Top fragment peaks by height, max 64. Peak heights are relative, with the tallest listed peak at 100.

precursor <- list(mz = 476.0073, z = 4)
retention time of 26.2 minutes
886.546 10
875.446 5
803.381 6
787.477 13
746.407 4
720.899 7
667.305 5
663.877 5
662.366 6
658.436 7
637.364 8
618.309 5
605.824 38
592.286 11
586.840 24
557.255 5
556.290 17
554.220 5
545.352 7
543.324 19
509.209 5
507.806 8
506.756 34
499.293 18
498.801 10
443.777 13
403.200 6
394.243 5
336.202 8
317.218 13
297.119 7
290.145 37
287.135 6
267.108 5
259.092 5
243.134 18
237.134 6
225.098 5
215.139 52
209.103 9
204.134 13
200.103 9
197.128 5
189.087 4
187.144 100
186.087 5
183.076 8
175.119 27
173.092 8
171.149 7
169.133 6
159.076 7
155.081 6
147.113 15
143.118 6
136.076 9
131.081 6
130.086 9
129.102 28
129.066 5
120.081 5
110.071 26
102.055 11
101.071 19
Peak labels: 101.071 is imm(Q); 102.055 is imm(E); 175.119 is y1; 186.087 is internal-AGG; 215.139 is a2; 243.134 is b2; 287.135 is internal-SAQ; 394.243 is y6^2; 443.777 is y7^2; 498.801 is y8-H2O^2; 499.293 is y8-NH3^2; 507.806 is y8^2; 543.324 is y9^2; 545.352 is y4; 557.255 is b6; 586.840 is y10^2; 637.364 is y11^2; 658.436 is y5; 663.877 is y12-H2O^2; 720.899 is y14-H2O^2; 787.477 is y6; 886.546 is y7
Sequence: LEEAGGATSAQVELNKKR
How sure: very high, 99%
Other possibilities: none in contention
Modifications: none
Mass error: -0.7 ppm
Explained intensity: 36%
Organism: Homo sapiens
Observed mass: 1900.000 Da

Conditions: Sample from Homo sapiens. Proteins were digested with trypsin. Fragmentation used: HCD.